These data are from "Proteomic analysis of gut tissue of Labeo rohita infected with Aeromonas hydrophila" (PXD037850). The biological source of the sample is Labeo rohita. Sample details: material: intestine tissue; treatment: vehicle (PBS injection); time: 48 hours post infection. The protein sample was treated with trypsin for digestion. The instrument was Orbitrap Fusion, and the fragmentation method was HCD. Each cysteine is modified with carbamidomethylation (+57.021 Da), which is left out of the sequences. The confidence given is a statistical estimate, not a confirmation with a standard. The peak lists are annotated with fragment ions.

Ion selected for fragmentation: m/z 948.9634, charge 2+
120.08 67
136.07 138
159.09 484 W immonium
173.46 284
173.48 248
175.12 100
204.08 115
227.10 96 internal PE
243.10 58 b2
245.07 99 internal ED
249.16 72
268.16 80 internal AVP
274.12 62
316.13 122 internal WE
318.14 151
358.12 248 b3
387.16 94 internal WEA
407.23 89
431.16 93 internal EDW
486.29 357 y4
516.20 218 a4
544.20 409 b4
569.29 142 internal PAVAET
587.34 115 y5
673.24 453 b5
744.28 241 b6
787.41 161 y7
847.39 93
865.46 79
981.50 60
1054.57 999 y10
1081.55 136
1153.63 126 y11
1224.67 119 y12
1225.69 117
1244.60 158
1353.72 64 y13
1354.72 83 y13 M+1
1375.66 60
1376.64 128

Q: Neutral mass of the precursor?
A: Result 1895.912 Da; calc: (m/z − 1.00728) × 2.

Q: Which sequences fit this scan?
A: (ac)-AEDWEAVPAVAETPEIK
Est. probability: 0.99

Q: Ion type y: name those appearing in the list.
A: y4, y5, y7, y10, y11, y12 and y13.

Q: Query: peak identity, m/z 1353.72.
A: m/z 1353.72 is y13: the last 13 residues (EAVPAVAETPEIK), charge 1+.

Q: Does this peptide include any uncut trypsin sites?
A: None present.